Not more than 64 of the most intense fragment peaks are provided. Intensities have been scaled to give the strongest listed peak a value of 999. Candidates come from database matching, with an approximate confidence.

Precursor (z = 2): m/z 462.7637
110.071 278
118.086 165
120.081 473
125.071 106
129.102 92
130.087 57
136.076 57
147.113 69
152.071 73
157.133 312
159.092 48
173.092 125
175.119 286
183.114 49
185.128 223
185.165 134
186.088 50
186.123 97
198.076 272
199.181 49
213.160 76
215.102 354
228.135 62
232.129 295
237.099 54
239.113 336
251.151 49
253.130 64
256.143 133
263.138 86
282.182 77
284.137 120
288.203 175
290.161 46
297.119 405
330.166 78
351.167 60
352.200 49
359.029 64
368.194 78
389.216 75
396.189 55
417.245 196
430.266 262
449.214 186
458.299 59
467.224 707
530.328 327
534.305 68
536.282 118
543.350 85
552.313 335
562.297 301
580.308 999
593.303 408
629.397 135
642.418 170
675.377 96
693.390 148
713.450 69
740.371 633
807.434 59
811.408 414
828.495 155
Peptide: HTLDIINV - 0.99
Modified residues: none
Elemental formula: C41H69N11O13
Calculated monoisotopic mass: 923.5076 Da
Precursor error: +5.6 ppm
Intensity explained: 38%
Observed mass: 923.513 Da
Peptide ends: one end was not made by the enzyme
Assigned peaks: immonium H at 110.071, y1 at 118.086, y2-NH3 at 215.102, y2 at 232.129, b2 at 239.113, int. TLD at 330.166, b3 at 352.200, b4-H2O at 449.214, y4 at 458.299, b4 at 467.224, a5 at 552.313, b5-H2O at 562.297, b5 at 580.308, b6-H2O at 675.377, b6 at 693.390, b7 at 807.434

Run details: Proteins were subjected to digestion with trypsin. Fragmentation was done with HCD.